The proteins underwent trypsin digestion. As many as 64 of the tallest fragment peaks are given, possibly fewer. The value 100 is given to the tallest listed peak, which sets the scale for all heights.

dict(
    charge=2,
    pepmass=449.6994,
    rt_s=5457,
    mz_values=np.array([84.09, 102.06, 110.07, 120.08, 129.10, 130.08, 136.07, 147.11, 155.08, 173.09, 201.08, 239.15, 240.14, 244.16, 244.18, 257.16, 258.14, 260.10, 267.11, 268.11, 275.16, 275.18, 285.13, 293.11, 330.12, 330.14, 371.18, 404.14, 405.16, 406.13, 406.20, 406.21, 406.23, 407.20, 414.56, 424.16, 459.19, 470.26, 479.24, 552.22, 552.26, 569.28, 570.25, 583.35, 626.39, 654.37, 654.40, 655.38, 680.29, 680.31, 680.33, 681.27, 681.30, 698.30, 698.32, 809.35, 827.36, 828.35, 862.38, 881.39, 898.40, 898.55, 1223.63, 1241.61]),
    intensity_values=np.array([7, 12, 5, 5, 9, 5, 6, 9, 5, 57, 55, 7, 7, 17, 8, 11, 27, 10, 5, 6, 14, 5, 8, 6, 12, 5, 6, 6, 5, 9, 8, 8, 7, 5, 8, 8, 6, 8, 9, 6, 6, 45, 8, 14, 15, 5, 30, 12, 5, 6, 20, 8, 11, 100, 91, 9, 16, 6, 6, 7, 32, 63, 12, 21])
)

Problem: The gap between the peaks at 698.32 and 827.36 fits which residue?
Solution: The two peaks differ by 129.04; this matches glutamate (E), residue mass 129.04.

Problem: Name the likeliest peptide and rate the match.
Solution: AEEYMQK, 98%

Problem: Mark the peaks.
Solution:
| m/z | ion |
|---|---|
| 102.06 | imm. E |
| 129.10 | y1-H2O |
| 136.07 | imm. Y |
| 147.11 | y1 |
| 173.09 | a2 |
| 201.08 | b2 |
| 258.14 | y2-NH3 |
| 330.12 | b3 |
| 406.21 | y3 |
| 424.16 | int(EYM) |
| 552.22 | int(EYMQ) |
| 569.28 | y4 |
| 680.31 | y5-H2O |
| 681.30 | y5-NH3 |
| 698.32 | y5 |
| 809.35 | y6-H2O |
| 827.36 | y6 |
| 898.40 | parent |

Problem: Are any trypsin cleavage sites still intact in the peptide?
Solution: Zero.